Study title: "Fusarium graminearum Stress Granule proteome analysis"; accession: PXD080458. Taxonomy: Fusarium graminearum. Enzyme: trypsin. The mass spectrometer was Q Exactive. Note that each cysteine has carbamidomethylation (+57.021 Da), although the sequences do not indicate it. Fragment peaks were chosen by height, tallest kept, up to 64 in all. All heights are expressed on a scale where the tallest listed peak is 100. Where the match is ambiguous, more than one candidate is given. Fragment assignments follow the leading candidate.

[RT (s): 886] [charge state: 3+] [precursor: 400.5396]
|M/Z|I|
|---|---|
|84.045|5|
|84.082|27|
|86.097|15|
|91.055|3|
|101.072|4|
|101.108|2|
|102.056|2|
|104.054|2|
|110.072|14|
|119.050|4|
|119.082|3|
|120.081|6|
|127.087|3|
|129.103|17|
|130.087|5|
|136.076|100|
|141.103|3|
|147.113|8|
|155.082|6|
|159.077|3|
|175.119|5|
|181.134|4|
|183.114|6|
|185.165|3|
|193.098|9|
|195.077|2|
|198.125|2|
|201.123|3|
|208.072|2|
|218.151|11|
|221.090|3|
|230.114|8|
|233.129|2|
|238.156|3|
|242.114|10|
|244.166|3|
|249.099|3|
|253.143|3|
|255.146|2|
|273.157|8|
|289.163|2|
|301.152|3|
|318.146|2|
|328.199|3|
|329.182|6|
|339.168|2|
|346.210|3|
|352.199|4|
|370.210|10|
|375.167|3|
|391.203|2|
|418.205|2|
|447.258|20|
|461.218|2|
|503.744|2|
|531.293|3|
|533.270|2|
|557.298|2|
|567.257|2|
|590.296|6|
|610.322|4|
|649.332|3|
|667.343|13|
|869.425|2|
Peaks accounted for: y1 +K 147.113; y2 +A 218.151; y3 +Q 346.210; y4 +T 447.258; y5 +Y 610.322; y6 +G 667.343; b3 +KSG 273.157; b4 +P 370.210; b5 +Y 533.270; b6 +G 590.296; y1-H2O 129.103; y1-NH3 130.087; y2-NH3 201.123; y3-H2O 328.199; y3-NH3 329.182; y6-H2O 649.332; b2-H2O 198.125; b3-H2O 255.146; b4-H2O 352.199; a1 101.108; internal GP-CO 127.087; internal GP 155.082; internal TQ 230.114; internal SGP 242.114; internal TQA 301.152; internal GPY 318.146; internal GPYG 375.167; Imm-Q-NH3 84.045; Imm-K-NH3 84.082; Imm-Q 101.072; Imm-Y 136.076
Peptide matches: {"KSGPYGYTQAK": 0.99}
Elemental formula: C54H82N14O17; Calculated mass: 1198.5982 Da; Error: -1.1 ppm; Explained intensity: 71%; Protein: enoyl-[acyl-carrier-protein] reductase (FUG_LOCUS613, A0A2H3G8Q0); Observed mass: 1198.597 Da; Cleavage: one end was not made by the enzyme; Residues whose order the peaks leave open: K1-G3